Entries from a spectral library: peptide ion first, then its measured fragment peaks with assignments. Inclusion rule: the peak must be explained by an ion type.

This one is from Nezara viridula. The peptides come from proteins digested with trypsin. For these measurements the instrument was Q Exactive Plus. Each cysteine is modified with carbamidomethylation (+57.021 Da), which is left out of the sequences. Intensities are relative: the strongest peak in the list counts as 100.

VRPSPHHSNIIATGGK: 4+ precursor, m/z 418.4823
120.08 4 b2-NH3++
129.10 21 y1-H2O
130.09 7 y1-NH3
147.11 12 y1
173.09 2 y4-NH3++
185.13 1 int. IA
186.12 4 y2-H2O
204.13 14 y2
208.12 1 y5-H2O++
225.10 1 int. HS
239.15 8 b2-NH3
256.18 5 b2
261.16 30 y3
287.13 5 int. ATGG
300.16 1 b8+++
329.17 1 b6-NH3++
338.18 9 b9+++
339.14 4 int. HSN
344.19 1 y4-H2O
362.20 26 y4
397.22 1 b7-H2O++
406.22 16 b7++
415.23 15 y5-H2O
433.24 69 y5
440.26 4 b4
440.73 4 b8-H2O++
449.74 16 b8++
452.23 8 int. HSNI
497.75 39 b9-H2O++
506.76 100 b9++
528.32 1 y6-H2O
546.33 13 y6
554.30 2 b10-H2O++
563.30 63 b10++
619.84 1 b11++
646.38 5 a6
674.37 23 b6
Estimated confidence: very high, 99%

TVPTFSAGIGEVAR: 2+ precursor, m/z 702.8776
120.08 12 imm F
171.11 26 int. GI
173.13 53 a2
175.12 8 y1
181.10 11 int. PT-H2O
199.11 35 int. PT
201.12 18 b2
246.16 2 y2
328.16 18 int. PTF-H2O
345.22 3 y3
346.18 7 int. PTF
433.21 7 int. PTFS
474.27 2 y4
503.77 2 y10++
504.25 5 int. PTFSA
531.29 35 y5
545.29 2 y11-H2O++
561.26 5 int. PTFSAG
593.81 12 y12-H2O++
602.82 100 y12++
644.38 9 y6
772.43 29 y8
859.46 47 y9
989.50 2 y10-NH3
1006.53 58 y10
1107.58 26 y11
1204.63 50 y12
Estimated confidence: very high, 99%

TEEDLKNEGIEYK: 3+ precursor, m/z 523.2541
129.10 80 y1-H2O
130.09 25 y1-NH3
136.08 45 imm Y
147.11 46 y1
203.10 100 a2
213.09 8 b2-H2O
231.10 57 b2
292.17 6 y2-H2O
310.18 49 y2
421.21 16 y3-H2O
439.22 11 y3
475.17 6 b4
490.76 16 y8++
547.30 21 y9++
552.30 6 y4
604.81 13 y10++
609.33 29 y5
660.33 26 y11-H2O++
660.83 27 y11-NH3++
669.33 35 y11++
724.85 10 y12-H2O++
725.34 11 y12-NH3++
733.85 13 y12++
734.35 15 y12++ isotope
738.36 14 y6
835.38 6 y7-NH3
852.41 32 y7
980.50 12 y8
Estimated confidence: very high, 99%